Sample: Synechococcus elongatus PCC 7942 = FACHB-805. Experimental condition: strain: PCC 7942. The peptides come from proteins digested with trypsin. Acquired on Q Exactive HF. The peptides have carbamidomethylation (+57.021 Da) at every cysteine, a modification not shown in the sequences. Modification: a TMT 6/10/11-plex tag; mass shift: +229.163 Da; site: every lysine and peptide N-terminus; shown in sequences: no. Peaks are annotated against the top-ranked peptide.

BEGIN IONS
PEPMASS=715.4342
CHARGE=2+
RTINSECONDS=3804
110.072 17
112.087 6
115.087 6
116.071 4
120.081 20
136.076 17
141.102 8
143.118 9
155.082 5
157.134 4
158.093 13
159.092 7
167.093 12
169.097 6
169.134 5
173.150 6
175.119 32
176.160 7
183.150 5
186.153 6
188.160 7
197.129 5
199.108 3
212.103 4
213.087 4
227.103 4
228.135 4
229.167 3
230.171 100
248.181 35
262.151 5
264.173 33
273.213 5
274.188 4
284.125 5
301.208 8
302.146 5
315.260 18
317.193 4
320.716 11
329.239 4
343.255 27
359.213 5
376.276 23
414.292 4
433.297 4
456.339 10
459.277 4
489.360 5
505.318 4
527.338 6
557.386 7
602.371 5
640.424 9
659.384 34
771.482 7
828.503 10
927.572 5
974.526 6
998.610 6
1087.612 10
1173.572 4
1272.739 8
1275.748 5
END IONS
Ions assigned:
175.119 → y1
659.384 → y7
974.526 → y10
1087.612 → y11
343.255 → b1
456.339 → b2
557.386 → b3
771.482 → b5
828.503 → b6
927.572 → b7
998.610 → b8
158.093 → y1-17
302.146 → y3-17
315.260 → a1
228.135 → GVA internal
112.087 → imm(R-17)
230.171 → tag ion
Peptide: ILTVDGVAISGR (prob. 99%)
Modified residues: only the fixed ones
Elemental formula: C60[13C]4H113N16[15N]O19
Calculated mass: 1428.8503 Da
Bond coverage: 8 of 11
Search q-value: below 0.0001
Precursor neutral mass: 1428.854 Da
Order not fixed by the main ion series: V4-D5, I9-G11